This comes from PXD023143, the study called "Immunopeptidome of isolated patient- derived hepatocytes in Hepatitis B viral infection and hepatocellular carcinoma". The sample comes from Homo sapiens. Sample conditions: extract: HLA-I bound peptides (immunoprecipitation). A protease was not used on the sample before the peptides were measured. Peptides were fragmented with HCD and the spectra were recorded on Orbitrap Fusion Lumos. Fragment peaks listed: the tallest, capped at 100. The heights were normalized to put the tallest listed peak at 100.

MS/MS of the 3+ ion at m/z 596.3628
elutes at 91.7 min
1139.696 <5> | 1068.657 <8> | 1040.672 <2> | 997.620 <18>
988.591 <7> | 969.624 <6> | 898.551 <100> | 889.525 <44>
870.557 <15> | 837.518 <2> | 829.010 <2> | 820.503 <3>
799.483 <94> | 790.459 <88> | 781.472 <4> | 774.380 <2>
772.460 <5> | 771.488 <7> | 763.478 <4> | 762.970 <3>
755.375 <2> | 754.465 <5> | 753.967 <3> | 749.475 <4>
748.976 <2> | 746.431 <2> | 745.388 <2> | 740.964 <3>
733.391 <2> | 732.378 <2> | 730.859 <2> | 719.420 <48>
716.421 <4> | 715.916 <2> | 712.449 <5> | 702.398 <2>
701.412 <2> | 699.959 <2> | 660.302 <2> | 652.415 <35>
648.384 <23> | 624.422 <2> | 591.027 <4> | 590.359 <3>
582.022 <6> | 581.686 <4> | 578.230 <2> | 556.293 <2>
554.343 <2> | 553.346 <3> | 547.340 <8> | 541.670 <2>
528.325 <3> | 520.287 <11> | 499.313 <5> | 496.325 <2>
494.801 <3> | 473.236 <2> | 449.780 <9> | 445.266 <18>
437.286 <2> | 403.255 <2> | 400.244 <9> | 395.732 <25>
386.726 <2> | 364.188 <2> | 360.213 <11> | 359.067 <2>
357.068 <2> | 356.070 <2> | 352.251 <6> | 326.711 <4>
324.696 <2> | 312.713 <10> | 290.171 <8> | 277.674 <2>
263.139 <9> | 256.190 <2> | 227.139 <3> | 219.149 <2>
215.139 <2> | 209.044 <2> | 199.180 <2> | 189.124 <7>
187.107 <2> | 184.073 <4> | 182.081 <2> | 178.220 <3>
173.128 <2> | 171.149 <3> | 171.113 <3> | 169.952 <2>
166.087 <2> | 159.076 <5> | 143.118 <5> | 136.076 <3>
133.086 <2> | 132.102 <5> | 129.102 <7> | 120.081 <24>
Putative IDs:
- (+42.01)-ALLRGVFVVAAKRTPF, 99%
Mods: acetylation on the N-terminus
Theoretical neutral mass: 1786.0618 Da
Precursor mass error: +2.7 ppm
Explained intensity: 81%
Organism: Homo sapiens
Order not fixed by the main ion series: L3-R4
Peak annotations:
- imm F, 120.081
- int. VA-CO, 143.118
- y1, 166.087
- int. VA, 171.113
- b2, 227.139
- y2, 263.139
- y5++, 324.696
- b6++, 326.711
- y6++, 360.213
- y3, 364.188
- y7-H2O++, 386.726
- y7++, 395.732
- b7++, 400.244
- y8++, 445.266
- b8++, 449.780
- y9++, 494.801
- b4, 496.325
- b9++, 499.313
- y4, 520.287
- b5, 553.346
- parent-H2O+++, 590.359
- a6, 624.422
- y5, 648.384
- b6, 652.415
- y6-H2O, 701.412
- y6-NH3, 702.398
- b13++, 712.449
- y13-NH3++, 715.916
- y6, 719.420
- b14-H2O++, 753.967
- b14-NH3++, 754.465
- b14++, 762.970
- b14++ iso1, 763.478
- a7, 771.488
- b7-H2O, 781.472
- y7, 790.459
- b7, 799.483
- y15++, 837.518
- a8, 870.557
- y8, 889.525
- b8, 898.551
- a9, 969.624
- y9, 988.591
- b9, 997.620
- b10, 1068.657
- b11, 1139.696